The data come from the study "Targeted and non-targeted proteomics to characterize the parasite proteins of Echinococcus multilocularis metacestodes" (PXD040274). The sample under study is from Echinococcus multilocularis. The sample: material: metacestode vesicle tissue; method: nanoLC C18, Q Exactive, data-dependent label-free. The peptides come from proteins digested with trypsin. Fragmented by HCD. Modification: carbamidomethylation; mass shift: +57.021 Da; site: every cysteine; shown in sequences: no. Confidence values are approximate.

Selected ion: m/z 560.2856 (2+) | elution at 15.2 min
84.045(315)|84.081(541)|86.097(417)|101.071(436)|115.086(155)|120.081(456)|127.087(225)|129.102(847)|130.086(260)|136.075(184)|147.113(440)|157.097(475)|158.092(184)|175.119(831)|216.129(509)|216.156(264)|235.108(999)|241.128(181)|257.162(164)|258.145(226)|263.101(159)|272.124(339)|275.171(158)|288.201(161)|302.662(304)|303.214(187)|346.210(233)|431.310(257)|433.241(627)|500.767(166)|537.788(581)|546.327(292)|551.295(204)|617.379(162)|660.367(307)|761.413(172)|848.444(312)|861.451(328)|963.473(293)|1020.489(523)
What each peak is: 147.113 y1 +K, 275.171 y2 +Q, 346.210 y3 +A, 433.241 y4 +S, 546.327 y5 +L, 660.367 y6 +N, 761.413 y7 +T, 848.444 y8 +S, 963.473 y9 +D, 1020.489 y10 +G, 157.097 b2 +VG, 272.124 b3 +D, 130.086 y1-NH3, 257.162 y2-H2O, 258.145 y2-NH3, 129.102 a2, 84.045 immonium Q-NH3, 84.081 immonium K-NH3, 86.097 immonium L/I, 101.071 immonium Q
Possible sequences:
#1 VGDSTNLSAQK [confident, 99%]
Formula: C45H78N14O19 | Theoretical neutral mass: 1118.5568 Da | Share of listed intensity explained: 53% | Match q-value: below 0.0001 | Organism: Echinococcus multilocularis | Observed mass: 1118.557 Da